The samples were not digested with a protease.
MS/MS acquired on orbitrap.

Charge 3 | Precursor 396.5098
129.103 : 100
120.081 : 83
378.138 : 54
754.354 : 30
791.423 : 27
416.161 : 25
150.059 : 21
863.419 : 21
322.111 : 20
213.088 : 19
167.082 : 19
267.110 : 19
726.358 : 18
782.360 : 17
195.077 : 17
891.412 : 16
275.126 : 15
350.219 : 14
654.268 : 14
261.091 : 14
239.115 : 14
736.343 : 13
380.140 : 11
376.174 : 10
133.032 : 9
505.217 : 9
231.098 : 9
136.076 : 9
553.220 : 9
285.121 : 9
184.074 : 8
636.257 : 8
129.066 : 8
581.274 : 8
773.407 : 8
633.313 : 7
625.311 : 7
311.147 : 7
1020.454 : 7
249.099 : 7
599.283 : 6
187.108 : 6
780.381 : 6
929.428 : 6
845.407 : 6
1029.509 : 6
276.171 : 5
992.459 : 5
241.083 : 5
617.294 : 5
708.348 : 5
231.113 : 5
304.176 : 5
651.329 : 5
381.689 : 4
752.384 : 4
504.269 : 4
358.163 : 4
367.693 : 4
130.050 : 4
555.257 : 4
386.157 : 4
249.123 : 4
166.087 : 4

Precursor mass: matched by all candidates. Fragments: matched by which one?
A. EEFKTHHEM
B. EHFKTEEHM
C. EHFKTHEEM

Answer: A
Matched b and y fragment ions: 6 for A, 3 for B and 3 for C.

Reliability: very strong
Peaks accounted for:
  120.081 imm F
  150.059 y1
  231.098 a2
  241.083 b2-H2O
  261.091 y2-H2O
  358.163 internal-THH-H2O
  376.174 internal-THH
  416.161 y3
  504.269 internal-KTHH
  505.217 internal-THHE
  553.220 y4
  617.294 b5-H2O
  636.257 y5-H2O
  654.268 y5
  754.354 b6-H2O
  782.360 y6
  891.412 b7-H2O
  929.428 y7
  1020.454 b8-H2O